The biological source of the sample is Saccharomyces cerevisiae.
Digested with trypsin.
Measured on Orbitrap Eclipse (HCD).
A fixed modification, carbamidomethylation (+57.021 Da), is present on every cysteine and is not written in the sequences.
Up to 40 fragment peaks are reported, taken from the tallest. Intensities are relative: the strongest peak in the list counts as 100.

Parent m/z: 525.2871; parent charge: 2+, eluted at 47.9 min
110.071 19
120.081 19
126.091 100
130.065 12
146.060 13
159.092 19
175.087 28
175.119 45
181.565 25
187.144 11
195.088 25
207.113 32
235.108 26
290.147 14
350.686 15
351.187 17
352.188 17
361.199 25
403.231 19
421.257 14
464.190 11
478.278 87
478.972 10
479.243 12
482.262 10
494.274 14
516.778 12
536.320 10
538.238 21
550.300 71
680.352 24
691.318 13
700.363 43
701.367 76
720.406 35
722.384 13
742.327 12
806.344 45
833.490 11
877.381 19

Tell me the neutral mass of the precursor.
Applying (m/z − 1.00728) × 2 yields 1048.560 Da.

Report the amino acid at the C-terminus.
R (arginine).

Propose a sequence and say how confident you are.
ESLK[Acetyl]FIDR
Assignment confidence: 0.99

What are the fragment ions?
120.081 = imm. F | 126.091 = imm. K(ac)-NH3 | 175.119 = y1 | 290.147 = y2 | 403.231 = y3 | 482.262 = b4-H2O | 516.778 = parent-NH3^2 | 550.300 = y4 | 720.406 = y5 | 833.490 = y6

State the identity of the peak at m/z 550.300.
m/z 550.300 is assigned as y4, that is, the last 4 residues (FIDR), charge 1+.